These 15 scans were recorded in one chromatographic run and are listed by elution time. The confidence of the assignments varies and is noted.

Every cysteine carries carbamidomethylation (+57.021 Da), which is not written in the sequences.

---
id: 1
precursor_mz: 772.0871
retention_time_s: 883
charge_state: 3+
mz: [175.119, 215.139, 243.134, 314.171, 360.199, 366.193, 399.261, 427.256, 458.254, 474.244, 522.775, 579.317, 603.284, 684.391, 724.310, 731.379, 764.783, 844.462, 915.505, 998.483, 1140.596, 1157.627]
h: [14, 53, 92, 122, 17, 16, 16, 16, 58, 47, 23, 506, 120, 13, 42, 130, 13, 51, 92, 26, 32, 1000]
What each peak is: -
Best hit: no peptide assigned
Observed mass: 2313.239 Da

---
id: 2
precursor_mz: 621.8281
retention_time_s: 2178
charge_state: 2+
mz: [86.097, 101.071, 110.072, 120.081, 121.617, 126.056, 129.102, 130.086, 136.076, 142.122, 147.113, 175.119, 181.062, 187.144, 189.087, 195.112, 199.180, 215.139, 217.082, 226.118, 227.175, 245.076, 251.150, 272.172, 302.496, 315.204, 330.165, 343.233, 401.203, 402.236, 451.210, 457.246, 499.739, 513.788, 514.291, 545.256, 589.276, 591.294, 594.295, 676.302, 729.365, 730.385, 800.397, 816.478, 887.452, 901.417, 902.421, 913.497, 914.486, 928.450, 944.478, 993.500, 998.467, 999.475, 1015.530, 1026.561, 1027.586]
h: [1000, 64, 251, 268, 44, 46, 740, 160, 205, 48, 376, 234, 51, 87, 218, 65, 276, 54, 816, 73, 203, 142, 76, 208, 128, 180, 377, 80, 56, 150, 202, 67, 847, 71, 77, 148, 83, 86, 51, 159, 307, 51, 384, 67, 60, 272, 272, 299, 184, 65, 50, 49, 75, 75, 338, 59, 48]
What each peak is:
y_1+ +K 147.11
y_3+ +PA 315.20
y_4+ +S 402.24
y_6+ +HW(kyn) 729.37
y_7+ +A 800.40
y_8+ +L 913.50
y_8++ 457.25
y_9+ +I 1026.56
y_9++ 513.79
b_2+ +SE 217.08
b_3+ +I 330.17
b_5+ +LA 514.29
b_8+ +HW(kyn)S 928.45
y_1-H2O+ 129.10
y_1-NH3+ 130.09
a_2+ 189.09
int(IL-CO) 199.18
int(IL) 227.18
immonium L/I 86.10
immonium H 110.07
Best hit: SEILAHW(kyn)SPAK (prob. 0.90)
Precursor error: +1.0 ppm
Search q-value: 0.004
Source protein: Apolipoprotein B-100 (APOB, P04114)
Observed mass: 1241.642 Da

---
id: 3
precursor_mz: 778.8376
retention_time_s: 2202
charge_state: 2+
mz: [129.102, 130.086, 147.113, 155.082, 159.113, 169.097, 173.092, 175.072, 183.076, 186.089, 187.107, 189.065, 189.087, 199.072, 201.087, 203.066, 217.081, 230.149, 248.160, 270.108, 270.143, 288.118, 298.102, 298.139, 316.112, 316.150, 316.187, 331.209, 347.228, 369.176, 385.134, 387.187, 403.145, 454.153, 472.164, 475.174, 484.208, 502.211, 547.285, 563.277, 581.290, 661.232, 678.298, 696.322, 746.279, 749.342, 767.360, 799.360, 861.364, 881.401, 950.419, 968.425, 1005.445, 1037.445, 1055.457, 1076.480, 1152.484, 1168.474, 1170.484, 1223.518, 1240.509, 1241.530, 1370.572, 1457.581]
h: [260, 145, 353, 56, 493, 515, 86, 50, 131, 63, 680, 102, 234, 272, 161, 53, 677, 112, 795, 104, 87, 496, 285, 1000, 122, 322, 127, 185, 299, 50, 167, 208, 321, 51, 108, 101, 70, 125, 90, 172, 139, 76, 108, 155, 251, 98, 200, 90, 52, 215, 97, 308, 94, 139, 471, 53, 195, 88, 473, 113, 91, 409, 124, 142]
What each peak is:
y_1+ +K 147.11
y_10+ 1223.52
y_11+ +F 1370.57
y_12+ +S 1457.58
b_2+ +VS 187.11
y_1-H2O+ 129.10
y_1-NH3+ 130.09
b_2-H2O+ 169.10
a_2+ 159.11
Best hit: VSFDDCFESIH(ox)GK (prob. 0.30)
Observed mass: 1555.661 Da

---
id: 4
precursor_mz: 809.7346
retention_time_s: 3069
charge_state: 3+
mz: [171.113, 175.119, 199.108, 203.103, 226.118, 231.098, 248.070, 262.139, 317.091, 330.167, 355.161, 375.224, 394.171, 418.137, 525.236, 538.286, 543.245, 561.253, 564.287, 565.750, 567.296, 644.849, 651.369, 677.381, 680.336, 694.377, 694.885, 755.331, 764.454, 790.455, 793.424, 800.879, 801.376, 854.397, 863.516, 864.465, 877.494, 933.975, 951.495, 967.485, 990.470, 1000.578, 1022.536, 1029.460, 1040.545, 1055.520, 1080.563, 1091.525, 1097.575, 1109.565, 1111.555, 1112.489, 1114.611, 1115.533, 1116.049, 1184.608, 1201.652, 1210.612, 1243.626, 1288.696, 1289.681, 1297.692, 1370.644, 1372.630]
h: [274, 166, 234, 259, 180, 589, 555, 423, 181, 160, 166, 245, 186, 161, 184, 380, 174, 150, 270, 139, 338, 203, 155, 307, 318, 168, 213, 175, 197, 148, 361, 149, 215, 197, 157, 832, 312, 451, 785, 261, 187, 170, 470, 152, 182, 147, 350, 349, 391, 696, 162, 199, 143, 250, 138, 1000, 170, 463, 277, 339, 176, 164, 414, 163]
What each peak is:
y_1+ +R 175.12
y_4+ +TCK 564.29
y_5+ +L 677.38
y_6+ +L 790.46
y_7+ +S 877.49
y_8+ +Y 1040.55
y_9+ +G 1097.58
y_10+ +S 1184.61
y_11+ +I 1297.69
y_16++ 933.98
b_2+ +TP 199.11
b_6+ 561.25
b_10+ 1029.46
y_8-H2O+ 1022.54
y_9-NH3+ 1080.56
b_4-H2O+ 355.16
b_6-H2O+ 543.25
b_11-H2O+ 1112.49
a_2+ 171.11
Best hit: TPSSSTPQENTISGYSLLTCKR (prob. 0.99)
Precursor error: +3.0 ppm
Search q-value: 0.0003
Source protein: Plasma kallikrein (KLKB1, P03952)
Observed mass: 2426.182 Da
Cleavage: one end was not made by the enzyme

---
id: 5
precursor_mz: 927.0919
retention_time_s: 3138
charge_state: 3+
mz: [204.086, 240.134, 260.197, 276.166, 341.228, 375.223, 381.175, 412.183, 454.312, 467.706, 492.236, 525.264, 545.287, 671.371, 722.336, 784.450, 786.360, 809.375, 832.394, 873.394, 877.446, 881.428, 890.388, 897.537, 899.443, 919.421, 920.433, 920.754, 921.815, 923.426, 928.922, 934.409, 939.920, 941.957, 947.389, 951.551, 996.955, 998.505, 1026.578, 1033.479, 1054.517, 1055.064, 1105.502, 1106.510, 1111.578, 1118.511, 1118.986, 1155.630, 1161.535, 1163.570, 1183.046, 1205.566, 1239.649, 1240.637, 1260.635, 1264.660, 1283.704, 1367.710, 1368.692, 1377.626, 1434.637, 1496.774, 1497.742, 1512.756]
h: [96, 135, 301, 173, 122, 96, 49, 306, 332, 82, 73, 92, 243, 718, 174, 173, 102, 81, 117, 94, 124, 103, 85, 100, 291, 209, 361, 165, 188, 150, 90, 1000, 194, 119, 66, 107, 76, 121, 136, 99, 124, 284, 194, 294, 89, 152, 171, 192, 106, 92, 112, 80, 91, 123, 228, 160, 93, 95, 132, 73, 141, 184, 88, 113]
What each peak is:
y_2+ +TR 276.17
y_4+ +SE 492.24
y_6+ +TE 722.34
y_8+ +PD 934.41
y_8++ 467.71
y_9+ +V 1033.48
y_10+ +Q 1161.54
b_7+ 786.36
b_8+ +I 899.44
b_17++ 923.43
b_5-NH3+ 525.26
b_8-H2O+ 881.43
Best hit: EGVQKEDIPPADLSDQVPDTESETR and an aluminium ion in place of three protons (+23.958 Da), position not fixed by the fragments (prob. 0.40)
Observed mass: 2778.254 Da

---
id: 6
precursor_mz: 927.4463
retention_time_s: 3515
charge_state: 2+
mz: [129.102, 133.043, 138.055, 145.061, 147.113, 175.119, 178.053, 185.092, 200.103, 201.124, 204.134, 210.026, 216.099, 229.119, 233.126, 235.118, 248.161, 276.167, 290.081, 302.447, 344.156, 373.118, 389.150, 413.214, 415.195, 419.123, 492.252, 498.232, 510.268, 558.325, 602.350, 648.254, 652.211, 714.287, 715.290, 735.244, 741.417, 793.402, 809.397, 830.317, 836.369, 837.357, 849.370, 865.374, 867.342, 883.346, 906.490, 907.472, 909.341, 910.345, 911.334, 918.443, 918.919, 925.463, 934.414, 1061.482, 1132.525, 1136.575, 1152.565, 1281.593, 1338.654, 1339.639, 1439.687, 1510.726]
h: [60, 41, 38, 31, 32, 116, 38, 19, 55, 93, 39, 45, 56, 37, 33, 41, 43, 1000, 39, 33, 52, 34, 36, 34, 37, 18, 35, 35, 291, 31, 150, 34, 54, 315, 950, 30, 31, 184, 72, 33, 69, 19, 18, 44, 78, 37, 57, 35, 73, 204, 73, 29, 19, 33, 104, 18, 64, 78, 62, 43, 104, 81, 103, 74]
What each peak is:
y_1+ +K 147.11
y_3+ +HE 413.21
y_4+ +P 510.27
y_6+ +PW 793.40
y_7+ +L 906.49
y_9+ +TE 1136.58
y_10+ +W(ox) 1338.65
y_11+ +T 1439.69
y_12+ +A 1510.73
b_2+ +SG 145.06
b_3+ +A 216.10
b_4+ +Q 344.16
b_5+ +A 415.20
b_10+ 1061.48
y_1-H2O+ 129.10
y_4-H2O+ 492.25
b_6-H2O+ 498.23
prec-H2O++ 918.44
prec-NH3++ 918.92
Best hit: SGAQATW(ox)TELPWPHEK (prob. 0.75)
Observed mass: 1852.878 Da

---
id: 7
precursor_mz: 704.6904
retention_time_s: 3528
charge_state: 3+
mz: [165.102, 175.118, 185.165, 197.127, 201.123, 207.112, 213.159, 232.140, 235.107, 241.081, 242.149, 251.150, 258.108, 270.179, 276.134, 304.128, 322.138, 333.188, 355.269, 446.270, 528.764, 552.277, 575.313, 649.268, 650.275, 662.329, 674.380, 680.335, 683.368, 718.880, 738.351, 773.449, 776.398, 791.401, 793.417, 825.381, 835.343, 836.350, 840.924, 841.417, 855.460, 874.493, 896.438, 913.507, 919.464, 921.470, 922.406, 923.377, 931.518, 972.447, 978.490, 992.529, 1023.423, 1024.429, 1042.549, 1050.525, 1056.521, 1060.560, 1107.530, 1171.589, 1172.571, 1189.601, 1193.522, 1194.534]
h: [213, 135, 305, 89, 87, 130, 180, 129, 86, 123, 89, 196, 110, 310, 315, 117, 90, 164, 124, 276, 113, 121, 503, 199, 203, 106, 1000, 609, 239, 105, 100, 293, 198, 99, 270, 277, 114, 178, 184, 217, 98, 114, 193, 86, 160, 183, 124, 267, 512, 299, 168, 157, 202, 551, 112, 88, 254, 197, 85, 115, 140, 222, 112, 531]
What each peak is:
y_1+ +R 175.12
y_7+ 791.40
y_8+ +Q 919.46
y_9++ +H 528.76
y_12++ +PVI 683.37
y_13++ +A 718.88
y_14++ +D 776.40
y_15++ +E 840.92
y_17++ +FQ 978.49
b_10+ 1056.52
y_8-CH4SO+ 855.46
y_9-CH4SO+ 992.53
y_16-NH3++ 896.44
Best hit: GVFQEDAPVIHQEM(ox)IGGLR (prob. 0.90)
Precursor error: +1.1 ppm
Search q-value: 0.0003
Source protein: Complement C3 (C3, P01024)
Observed mass: 2111.049 Da
Cleavage: one end was not made by the enzyme

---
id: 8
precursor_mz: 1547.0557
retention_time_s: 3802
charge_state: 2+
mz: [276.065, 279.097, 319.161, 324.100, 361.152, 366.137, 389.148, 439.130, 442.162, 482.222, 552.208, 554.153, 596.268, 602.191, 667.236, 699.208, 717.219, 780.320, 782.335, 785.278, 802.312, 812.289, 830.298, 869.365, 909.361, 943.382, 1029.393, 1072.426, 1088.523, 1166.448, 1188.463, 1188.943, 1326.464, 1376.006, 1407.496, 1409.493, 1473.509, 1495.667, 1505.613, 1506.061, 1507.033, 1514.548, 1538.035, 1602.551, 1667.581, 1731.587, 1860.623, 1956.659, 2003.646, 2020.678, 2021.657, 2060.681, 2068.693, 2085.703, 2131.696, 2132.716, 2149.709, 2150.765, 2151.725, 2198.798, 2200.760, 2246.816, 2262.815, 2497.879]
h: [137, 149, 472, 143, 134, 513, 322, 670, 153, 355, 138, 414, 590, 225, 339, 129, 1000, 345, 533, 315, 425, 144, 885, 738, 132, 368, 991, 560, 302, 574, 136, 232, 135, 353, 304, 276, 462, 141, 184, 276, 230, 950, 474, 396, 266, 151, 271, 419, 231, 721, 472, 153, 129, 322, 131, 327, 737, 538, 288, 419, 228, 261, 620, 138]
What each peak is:
y_3+ +DGK 319.16
y_4+ +Y 482.22
y_5+ +N 596.27
y_7+ +GE 782.34
y_8+ +S 869.37
y_9+ +C 1029.39
y_10+ +H 1166.45
y_12+ +CM(ox) 1473.51
y_13+ +E 1602.55
y_14+ +E 1731.59
y_15+ +E 1860.62
y_16+ +C 2020.68
y_17+ +E 2149.71
y_18+ +L 2262.82
y_19++ +I 1188.46
y_22++ +YCD 1407.50
b_2+ +YD 279.10
b_3+ +Y 442.16
b_4+ +C 602.19
b_5+ +D 717.22
b_6+ +I 830.30
b_7+ +L 943.38
b_8+ +E 1072.43
y_16-NH3+ 2003.65
y_17-H2O+ 2131.70
y_17-NH3+ 2132.72
y_18-CH4SO+ 2198.80
b_5-H2O+ 699.21
b_6-H2O+ 812.29
prec-CH4SO++ 1514.55
prec-NH3++ 1538.04
int(CD) 276.07
int(YC) 324.10
int(CDI) 389.15
int(DYC) 439.13
int(YCDI) 552.21
int(DYCD) 554.15
Best hit: YDYCDILECEEECM(ox)HCSGENYDGK picked at isotope +1 (prob. 0.99)
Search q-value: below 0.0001
Source protein: Plasminogen (PLG, P00747)
Observed mass: 3092.097 Da (M+1 peak)

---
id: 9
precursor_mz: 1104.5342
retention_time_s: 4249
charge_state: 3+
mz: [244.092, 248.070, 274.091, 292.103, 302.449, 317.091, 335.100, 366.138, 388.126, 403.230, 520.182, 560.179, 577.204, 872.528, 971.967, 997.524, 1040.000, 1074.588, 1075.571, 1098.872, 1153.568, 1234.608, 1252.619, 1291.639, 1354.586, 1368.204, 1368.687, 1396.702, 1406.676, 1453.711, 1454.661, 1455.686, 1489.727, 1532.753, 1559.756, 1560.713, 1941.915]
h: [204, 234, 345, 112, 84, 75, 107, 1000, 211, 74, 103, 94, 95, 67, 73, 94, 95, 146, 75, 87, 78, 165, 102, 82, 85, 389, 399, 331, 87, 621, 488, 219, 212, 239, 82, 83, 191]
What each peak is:
y_4+ 403.23
y_8+ 872.53
y_10+ +SD 1074.59
y_13+ +YCY 1560.71
y_17+ 1941.92
y_18++ +H 1040.00
y_21++ +YLI 1234.61
y_24++ +PGL 1368.20
y_25++ +G 1396.70
y_26++ +N 1453.71
y_28++ +SA 1532.75
b_2+ +SC 248.07
b_3+ +S 335.10
b_5+ +AN 520.18
b_6+ +G 577.20
b_3-H2O+ 317.09
b_4-H2O+ 388.13
b_6-NH3+ 560.18
prec-NH3+++ 1098.87
Best hit: SCSANGPGLYLIHGPNLYCYSDVEKLNAAK (prob. 0.90)
Precursor error: +1.7 ppm
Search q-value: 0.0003
Source protein: Hemopexin (HPX, P02790)
Observed mass: 3310.581 Da
Cleavage: one end was not made by the enzyme

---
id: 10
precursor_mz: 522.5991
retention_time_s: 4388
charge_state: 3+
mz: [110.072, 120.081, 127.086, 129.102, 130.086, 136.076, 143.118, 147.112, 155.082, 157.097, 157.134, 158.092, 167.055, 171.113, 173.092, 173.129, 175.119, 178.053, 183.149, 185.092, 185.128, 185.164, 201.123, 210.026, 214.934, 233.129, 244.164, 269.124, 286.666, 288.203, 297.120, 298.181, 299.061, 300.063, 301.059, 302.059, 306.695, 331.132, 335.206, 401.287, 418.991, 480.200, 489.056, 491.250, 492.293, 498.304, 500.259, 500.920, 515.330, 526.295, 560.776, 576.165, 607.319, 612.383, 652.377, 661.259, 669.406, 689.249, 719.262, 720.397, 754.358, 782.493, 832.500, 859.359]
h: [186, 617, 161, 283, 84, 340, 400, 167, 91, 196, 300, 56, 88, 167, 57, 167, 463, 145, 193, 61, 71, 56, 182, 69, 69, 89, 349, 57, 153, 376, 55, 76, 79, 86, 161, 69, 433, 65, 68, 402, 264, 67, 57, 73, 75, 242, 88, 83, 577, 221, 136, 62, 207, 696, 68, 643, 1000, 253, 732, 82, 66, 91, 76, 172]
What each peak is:
y_1+ +R 175.12
y_2+ +L 288.20
y_3+ +I 401.29
y_4+ +N 515.33
y_5+ +P 612.38
y_5++ 306.70
y_1-NH3+ 158.09
y_4-NH3+ 498.30
y_5-NH3++ 298.18
immonium Y 136.08
Best hit: NPMYSM(ox)ITPNILR (prob. 0.60); NPM(ox)YSMITPNILR (prob. 0.25)
Source protein: Complement C3 (C3, Q2UVX4)
Observed mass: 1564.775 Da

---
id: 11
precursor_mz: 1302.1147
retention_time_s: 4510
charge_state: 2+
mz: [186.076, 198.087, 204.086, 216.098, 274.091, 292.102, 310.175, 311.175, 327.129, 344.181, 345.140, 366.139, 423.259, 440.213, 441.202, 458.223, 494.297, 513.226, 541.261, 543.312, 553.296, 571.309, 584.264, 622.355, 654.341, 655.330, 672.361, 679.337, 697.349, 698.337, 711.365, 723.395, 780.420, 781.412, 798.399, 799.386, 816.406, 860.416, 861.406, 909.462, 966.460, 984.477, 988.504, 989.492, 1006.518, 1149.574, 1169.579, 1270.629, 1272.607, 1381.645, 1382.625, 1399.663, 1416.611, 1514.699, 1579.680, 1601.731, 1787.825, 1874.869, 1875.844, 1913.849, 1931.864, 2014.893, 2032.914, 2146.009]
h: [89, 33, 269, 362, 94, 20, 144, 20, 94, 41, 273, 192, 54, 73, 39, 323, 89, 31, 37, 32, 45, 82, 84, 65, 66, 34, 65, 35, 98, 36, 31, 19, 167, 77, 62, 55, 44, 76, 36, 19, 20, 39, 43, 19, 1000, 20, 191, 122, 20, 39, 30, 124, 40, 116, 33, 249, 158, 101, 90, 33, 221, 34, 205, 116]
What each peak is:
y_2+ +YK 310.18
y_3+ +I 423.26
y_4+ +A 494.30
y_5+ +Q 622.36
y_6+ +T 723.40
y_7+ +G 780.42
y_8+ +E 909.46
y_9+ +P 1006.52
y_10+ +Y 1169.58
y_11+ +T 1270.63
y_12+ +Q(deam) 1399.66
y_13+ +D 1514.70
y_14+ +S 1601.73
y_15+ +W 1787.83
y_17+ +GS 1931.86
y_18+ +T 2032.91
y_19+ +L 2146.01
b_2+ +NT 216.10
b_3+ +E 345.14
b_4+ +I 458.22
b_5+ +L 571.31
b_6+ +T 672.36
b_8+ +GS 816.41
y_9-H2O+ 988.50
y_9-NH3+ 989.49
y_12-H2O+ 1381.65
y_12-NH3+ 1382.63
y_17-H2O+ 1913.85
y_18-H2O+ 2014.89
b_2-H2O+ 198.09
b_3-H2O+ 327.13
b_4-H2O+ 440.21
b_4-NH3+ 441.20
b_5-H2O+ 553.30
b_6-H2O+ 654.34
b_6-NH3+ 655.33
b_7-H2O+ 711.37
b_8-H2O+ 798.40
b_8-NH3+ 799.39
b_9-H2O+ 984.48
b_13-H2O+ 1416.61
b_14-H2O+ 1579.68
a_5+ 543.31
int(TEI) 344.18
int(PEGTQ) 513.23
int(PEGTQA) 584.26
Best hit: NTEILTGSWSDQ(deam)TYPEGTQAIYK (prob. 0.99)
Precursor error: +2.8 ppm
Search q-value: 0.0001
Source protein: Complement factor H (CFH, P08603)
Observed mass: 2602.215 Da

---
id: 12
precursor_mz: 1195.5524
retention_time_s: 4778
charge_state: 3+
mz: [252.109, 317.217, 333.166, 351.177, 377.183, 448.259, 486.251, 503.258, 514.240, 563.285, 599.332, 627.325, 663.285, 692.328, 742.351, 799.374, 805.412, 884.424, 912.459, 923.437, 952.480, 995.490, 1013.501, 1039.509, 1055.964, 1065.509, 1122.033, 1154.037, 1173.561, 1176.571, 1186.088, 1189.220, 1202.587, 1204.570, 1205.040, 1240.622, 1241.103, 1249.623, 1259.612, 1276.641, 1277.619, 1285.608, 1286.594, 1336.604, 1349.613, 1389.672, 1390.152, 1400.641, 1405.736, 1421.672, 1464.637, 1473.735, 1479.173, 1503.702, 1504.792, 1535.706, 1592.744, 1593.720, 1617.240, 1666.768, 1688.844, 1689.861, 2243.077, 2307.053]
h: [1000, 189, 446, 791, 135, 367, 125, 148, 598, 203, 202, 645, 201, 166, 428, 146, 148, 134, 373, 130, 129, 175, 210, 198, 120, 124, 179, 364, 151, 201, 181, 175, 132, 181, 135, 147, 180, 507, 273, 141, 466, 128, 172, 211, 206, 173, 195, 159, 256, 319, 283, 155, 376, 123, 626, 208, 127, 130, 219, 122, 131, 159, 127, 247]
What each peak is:
y_3+ +GLK 317.22
y_4+ +M 448.26
y_5+ +D 563.29
y_6+ +E 692.33
y_7+ +L 805.41
y_8+ +F 952.48
y_9+ +S 1039.51
y_10+ +Y 1202.59
y_11+ +M(ox) 1349.61
y_12+ +D 1464.64
y_13+ +K 1592.74
y_18++ 1055.96
y_20+ +PV 2307.05
y_20++ 1154.04
y_23++ +TYT 1336.60
y_25++ +GI 1421.67
y_26++ +N(deam) 1479.17
y_27++ +I 1535.71
y_28++ +Y 1617.24
y_29++ +V 1666.77
b_2+ +HN 252.11
b_3+ +V 351.18
b_4+ +Y 514.24
b_5+ +I 627.33
b_6+ +N(deam) 742.35
b_7+ +G 799.37
b_8+ +I 912.46
b_9+ +T 1013.50
b_10+ +Y 1176.57
b_11+ +T 1277.62
b_13+ +PV 1473.74
y_11-CH4SO+ 1285.61
y_12-CH4SO+ 1400.64
y_20-CH4SO++ 1122.03
b_3-H2O+ 333.17
b_9-H2O+ 995.49
b_11-H2O+ 1259.61
b_17-NH3++ 923.44
a_5+ 599.33
a_11+ 1249.62
prec-H2O+++ 1189.22
int(NVY) 377.18
Best hit: HNVYIN(deam)GITYTPVSSTNEKDM(ox)YSFLEDMGLK picked at isotope +1 (prob. 0.90)
Source protein: Alpha-2-macroglobulin (A2M, P01023)
Observed mass: 3583.635 Da (M+1 peak)

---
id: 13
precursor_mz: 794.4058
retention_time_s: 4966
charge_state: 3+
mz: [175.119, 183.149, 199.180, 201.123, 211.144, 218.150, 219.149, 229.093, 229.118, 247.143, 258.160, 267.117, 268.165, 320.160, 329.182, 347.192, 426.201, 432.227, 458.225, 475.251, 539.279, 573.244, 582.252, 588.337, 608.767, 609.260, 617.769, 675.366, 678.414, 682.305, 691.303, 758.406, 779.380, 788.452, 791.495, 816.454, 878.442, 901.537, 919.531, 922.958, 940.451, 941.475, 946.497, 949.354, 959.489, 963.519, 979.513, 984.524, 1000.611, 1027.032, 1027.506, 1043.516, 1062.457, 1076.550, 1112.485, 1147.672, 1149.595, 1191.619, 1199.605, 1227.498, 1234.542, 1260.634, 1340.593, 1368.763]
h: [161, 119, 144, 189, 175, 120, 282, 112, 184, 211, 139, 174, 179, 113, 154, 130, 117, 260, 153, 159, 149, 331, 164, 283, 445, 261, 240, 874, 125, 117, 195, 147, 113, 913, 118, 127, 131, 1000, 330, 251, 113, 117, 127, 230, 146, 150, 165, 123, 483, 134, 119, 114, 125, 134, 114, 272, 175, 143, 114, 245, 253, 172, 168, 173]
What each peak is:
y_2+ +AK 218.15
y_3+ +E 347.19
y_4+ +Q 475.25
y_5+ +L 588.34
y_6+ +S 675.37
y_7+ +I 788.45
y_8+ +L 901.54
y_9+ +V 1000.61
y_10+ +F 1147.67
b_2+ +NN 229.09
b_8+ 949.35
b_9+ +L 1062.46
b_10++ +T 582.25
b_11+ +A 1234.54
b_11++ 617.77
b_12++ +F 691.30
y_2-NH3+ 201.12
y_3-H2O+ 329.18
y_4-NH3+ 458.23
b_10-H2O++ 573.24
b_11-H2O++ 608.77
b_11-NH3++ 609.26
b_12-H2O++ 682.31
int(FV-CO) 219.15
int(FV) 247.14
int(TAF) 320.16
Best hit: NNNEKDM(diox)ALTAFVLISLQEAK (prob. 0.85)
Precursor error: +0.5 ppm
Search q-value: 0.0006
Source protein: Complement C3 (C3, P01024)
Observed mass: 2380.196 Da

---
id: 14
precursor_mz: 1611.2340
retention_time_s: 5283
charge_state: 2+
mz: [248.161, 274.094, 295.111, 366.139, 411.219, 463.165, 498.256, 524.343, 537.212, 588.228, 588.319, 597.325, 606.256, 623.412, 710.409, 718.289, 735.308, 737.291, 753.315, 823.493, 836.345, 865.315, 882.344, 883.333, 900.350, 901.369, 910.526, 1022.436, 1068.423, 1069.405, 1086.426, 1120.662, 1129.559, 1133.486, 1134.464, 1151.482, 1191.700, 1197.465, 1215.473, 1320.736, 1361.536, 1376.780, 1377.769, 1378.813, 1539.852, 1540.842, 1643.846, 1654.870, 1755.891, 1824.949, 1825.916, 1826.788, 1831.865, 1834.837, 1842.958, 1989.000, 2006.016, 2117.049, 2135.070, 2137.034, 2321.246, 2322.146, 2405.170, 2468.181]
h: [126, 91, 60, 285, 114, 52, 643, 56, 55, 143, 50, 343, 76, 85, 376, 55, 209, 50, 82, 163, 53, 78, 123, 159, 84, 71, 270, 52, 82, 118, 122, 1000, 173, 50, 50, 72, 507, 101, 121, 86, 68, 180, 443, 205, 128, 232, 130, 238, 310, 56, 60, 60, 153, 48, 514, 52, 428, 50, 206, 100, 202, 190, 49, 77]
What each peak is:
y_2+ +TK 248.16
y_3+ +Y 411.22
y_4+ +S 498.26
y_5+ +V 597.33
y_6+ +L 710.41
y_7+ +L 823.49
y_8+ +S 910.53
y_10+ +PL 1120.66
y_11+ +A 1191.70
y_12+ +Q(deam) 1320.74
y_13+ +G 1377.77
y_14+ +Y 1540.84
y_15+ +N 1654.87
y_16+ +T 1755.89
y_17+ +S 1842.96
y_18+ +Y 2006.02
y_19+ +E 2135.07
y_21+ +M(ox)W 2468.18
b_5+ 606.26
b_6+ +F 753.32
b_7+ +M(ox) 900.35
b_8+ +W 1086.43
b_9+ +E 1215.47
y_17-H2O+ 1824.95
y_17-NH3+ 1825.92
y_18-NH3+ 1989.00
y_19-H2O+ 2117.05
b_6-H2O+ 735.31
b_7-H2O+ 882.34
b_7-NH3+ 883.33
b_8-CH4SO+ 1022.44
b_8-H2O+ 1068.42
b_8-NH3+ 1069.41
b_9-CH4SO+ 1151.48
b_9-H2O+ 1197.47
b_10-NH3+ 1361.54
int(FM(ox)) 295.11
int(M(ox)WE) 463.17
int(PLSLL) 524.34
int(NQFM(ox)) 537.21
int(PLSLLV) 623.41
Best hit: EYANQFM(ox)WEYSTNYGQ(deam)APLSLLVSYTK picked at isotope +1 (prob. 0.90)
Source protein: Vitamin D-binding protein (GC, P02774)
Observed mass: 3220.453 Da (M+1 peak)

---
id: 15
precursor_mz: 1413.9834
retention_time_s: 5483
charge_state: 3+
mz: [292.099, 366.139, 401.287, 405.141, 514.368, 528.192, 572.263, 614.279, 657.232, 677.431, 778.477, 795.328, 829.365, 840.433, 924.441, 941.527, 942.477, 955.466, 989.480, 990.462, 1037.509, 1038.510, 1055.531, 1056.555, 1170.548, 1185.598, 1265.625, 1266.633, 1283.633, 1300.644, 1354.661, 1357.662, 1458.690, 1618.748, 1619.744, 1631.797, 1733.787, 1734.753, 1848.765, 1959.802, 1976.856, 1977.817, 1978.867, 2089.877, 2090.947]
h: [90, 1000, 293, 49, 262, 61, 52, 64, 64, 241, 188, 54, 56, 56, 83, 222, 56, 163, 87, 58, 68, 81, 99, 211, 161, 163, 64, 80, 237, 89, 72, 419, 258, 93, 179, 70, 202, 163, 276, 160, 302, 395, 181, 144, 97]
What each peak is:
y_3+ +ILR 401.29
y_4+ +L 514.37
y_5+ +Y 677.43
y_6+ +T 778.48
y_7+ +Y 941.53
y_8+ +D 1056.56
y_9+ +E 1185.60
y_10+ +D 1300.64
y_11+ +G 1357.66
y_12+ +T 1458.69
y_13+ +C 1618.75
y_14+ +D 1733.79
y_15+ +D 1848.77
y_16+ +Q(deam) 1977.82
y_17+ +I 2090.95
b_6+ 572.26
b_8+ +QE 829.37
b_10+ +LL 1055.53
b_11+ +D 1170.55
b_12+ +I 1283.63
b_13+ +A 1354.66
b_15+ +NY 1631.80
y_16-H2O+ 1959.80
b_9-H2O+ 924.44
b_10-H2O+ 1037.51
b_10-NH3+ 1038.51
b_12-H2O+ 1265.63
b_12-NH3+ 1266.63
int(M(ox)EQ) 405.14
y_13+ isotope 1619.74
Best hit: TNPTGTQELLDIANYLM(ox)EQIQ(deam)DDCTGDEDYTYLILR picked at isotope +1 (prob. 0.65); TNPTGTQELLDIANYLM(ox)EQ(deam)IQDDCTGDEDYTYLILR picked at isotope +1 (prob. 0.25)
Source protein: Apolipoprotein B-100 (APOB, P04114)
Observed mass: 4238.928 Da (M+1 peak)

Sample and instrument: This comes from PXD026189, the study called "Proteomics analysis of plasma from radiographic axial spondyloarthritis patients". Species of origin: Homo sapiens. Plasma proteomics of biologic-naive axial spondyloarthritis patients before and during treatment with the TNF inhibitor adalimumab, sampled at baseline, day 3-5, week 2 and week 14. Patients were classified as responders or non-responders by ASAS20 at week 14 to find markers of treatment effect and response. Sample conditions: material: depleted plasma; treatment: adalimumab; clinical group: axial spondyloarthritis, non-responder. The enzyme used for digestion was trypsin. Source instrument: Q Exactive HF.